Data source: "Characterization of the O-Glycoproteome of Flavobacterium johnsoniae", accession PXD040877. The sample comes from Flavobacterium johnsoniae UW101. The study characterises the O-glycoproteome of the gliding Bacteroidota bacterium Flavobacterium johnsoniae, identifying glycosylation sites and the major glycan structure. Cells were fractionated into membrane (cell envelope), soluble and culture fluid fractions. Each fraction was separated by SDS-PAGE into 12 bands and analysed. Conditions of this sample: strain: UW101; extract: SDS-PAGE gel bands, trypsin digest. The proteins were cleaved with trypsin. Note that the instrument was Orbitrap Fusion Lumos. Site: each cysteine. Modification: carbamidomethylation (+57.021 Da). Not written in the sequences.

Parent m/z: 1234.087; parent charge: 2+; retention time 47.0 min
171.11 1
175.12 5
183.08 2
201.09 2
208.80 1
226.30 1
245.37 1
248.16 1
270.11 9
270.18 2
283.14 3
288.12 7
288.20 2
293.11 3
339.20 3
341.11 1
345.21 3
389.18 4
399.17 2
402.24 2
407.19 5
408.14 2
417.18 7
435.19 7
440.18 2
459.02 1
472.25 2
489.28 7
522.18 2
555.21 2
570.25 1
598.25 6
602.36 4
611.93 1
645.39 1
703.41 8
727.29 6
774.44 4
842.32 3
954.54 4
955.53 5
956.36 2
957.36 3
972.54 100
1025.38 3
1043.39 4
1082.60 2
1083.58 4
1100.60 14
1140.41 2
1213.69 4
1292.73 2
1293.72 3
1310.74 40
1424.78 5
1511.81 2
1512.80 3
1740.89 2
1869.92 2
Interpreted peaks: 175.12 -> y(1); 288.20 -> y(2); 402.24 -> y(3); 489.28 -> y(4); 602.36 -> y(5); 703.41 -> y(6); 774.44 -> y(7); 972.54 -> y(9); 1100.60 -> y(10); 1213.69 -> y(11); 1310.74 -> y(12); 1424.78 -> y(13); 1511.81 -> y(14); 1740.89 -> y(16); 1869.92 -> y(17); 201.09 -> b(2); 288.12 -> b(3); 435.19 -> b(4); 598.25 -> b(5); 727.29 -> b(6); 842.32 -> b(7); 956.36 -> b(8); 1043.39 -> b(9); 472.25 -> y(4)-NH3; 954.54 -> y(9)-H2O; 1082.60 -> y(10)-H2O; 1083.58 -> y(10)-NH3; 1292.73 -> y(12)-H2O; 1293.72 -> y(12)-NH3; 183.08 -> b(2)-H2O; 270.11 -> b(3)-H2O; 417.18 -> b(4)-H2O; 1025.38 -> b(9)-H2O; 1140.41 -> b(10)-NH3; 407.19 -> a(4); 570.25 -> a(5); 293.11 -> int YE; 339.20 -> int PLQ; 408.14 -> int YED; 440.18 -> int FYE; 522.18 -> int YEDN; 555.21 -> int FYED; 1512.80 -> y(14) iso1
Call: (+26.02)-SSSFYEDNSNPLQPTATISNLR (probable, 90%)
Theoretical neutral mass: 2466.1663 Da; From protein: Membrane protein involved in aromatic hydrocarbon degradation (Fjoh_4941, A5FA29); Neutral mass: 2466.159 Da; Residues the ladder does not order: S1-S2, P14-T15